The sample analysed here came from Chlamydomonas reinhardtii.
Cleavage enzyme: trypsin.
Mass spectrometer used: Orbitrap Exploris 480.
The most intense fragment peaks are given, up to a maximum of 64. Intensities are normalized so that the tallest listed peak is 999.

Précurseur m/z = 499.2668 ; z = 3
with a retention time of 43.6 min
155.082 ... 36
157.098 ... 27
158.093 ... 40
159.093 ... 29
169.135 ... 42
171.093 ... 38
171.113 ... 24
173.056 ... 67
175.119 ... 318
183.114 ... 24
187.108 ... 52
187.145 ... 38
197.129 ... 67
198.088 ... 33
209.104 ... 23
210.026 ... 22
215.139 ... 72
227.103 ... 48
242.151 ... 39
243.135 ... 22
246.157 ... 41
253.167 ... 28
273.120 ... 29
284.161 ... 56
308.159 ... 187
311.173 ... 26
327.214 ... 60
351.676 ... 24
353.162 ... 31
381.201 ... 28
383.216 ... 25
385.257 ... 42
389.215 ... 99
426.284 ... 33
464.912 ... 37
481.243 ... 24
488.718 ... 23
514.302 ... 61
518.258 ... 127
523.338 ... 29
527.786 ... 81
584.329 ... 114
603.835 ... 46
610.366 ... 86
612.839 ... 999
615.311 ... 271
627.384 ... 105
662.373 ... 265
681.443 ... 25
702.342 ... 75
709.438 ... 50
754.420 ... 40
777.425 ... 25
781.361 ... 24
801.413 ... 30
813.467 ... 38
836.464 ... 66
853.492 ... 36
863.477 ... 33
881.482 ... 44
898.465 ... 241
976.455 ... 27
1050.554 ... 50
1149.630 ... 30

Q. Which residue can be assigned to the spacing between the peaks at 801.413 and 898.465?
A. A residue mass of 97.053, that of proline (P), matches the observed gap of 97.052.

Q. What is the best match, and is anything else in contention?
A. GDVGLRPVSPEVDR, 99%

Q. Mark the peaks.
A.
157.098: internal VG
158.093: y1-NH3
169.135: internal PV-CO
171.113: internal GL
173.056: b2
175.119: y1
187.108: internal VS
197.129: internal PV
227.103: internal PE
273.120: y2-NH3
284.161: internal PVS
308.159: y5 2+
327.214: internal GLR
351.676: y6 2+
389.215: y3
426.284: internal VGLR
518.258: y4
527.786: y9 2+
584.329: y10 2+
612.839: y11 2+
615.311: y5
662.373: y12 2+
702.342: y6
777.425: b8-NH3
801.413: y7
853.492: a9
863.477: b9-H2O
881.482: b9
898.465: y8
1149.630: y10-H2O

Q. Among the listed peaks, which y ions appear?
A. y1, y3, y4, y5, y6, y7, y8, y9, y10, y11 and y12.

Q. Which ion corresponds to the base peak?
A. m/z 612.839: y11 2+, the last 11 residues (GLRPVSPEVDR), charge 2+.